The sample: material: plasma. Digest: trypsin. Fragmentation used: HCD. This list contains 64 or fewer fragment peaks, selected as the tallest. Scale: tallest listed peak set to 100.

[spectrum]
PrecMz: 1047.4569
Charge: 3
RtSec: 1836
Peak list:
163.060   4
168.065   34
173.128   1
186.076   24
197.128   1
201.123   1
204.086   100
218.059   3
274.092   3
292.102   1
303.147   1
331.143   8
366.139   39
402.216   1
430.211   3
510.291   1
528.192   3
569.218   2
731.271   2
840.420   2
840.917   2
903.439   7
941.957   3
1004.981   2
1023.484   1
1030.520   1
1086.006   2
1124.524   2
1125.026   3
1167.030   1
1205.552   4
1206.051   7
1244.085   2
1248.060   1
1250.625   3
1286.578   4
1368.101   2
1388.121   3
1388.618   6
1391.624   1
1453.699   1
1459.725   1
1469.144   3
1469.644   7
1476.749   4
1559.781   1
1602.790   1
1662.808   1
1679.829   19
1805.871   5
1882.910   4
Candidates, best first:
- C(cam)GLVPVLAENYNK with an N-glycan of about 1664 Da, composition not settled: 90%
Marked peaks: b2 at 218.06 | b3 at 331.14 | b4 at 430.21 | y9-NH3 at 1030.52 | a3 at 303.15 | a4 at 402.22 | ox HexNAc-2H2O at 168.07 | ox HexNAc-H2O at 186.08 | ox HexNAc at 204.09 | ox HexHexNAc at 366.14 | ox Hex2HexNAc at 528.19 | Y1++ at 840.42 | Y2++ at 941.96 | Y0 at 1476.75 | Y1 at 1679.83 | Y2 at 1882.91 | internal VP at 197.13 | internal PVLAE at 510.29 | Y1++ iso1 at 840.92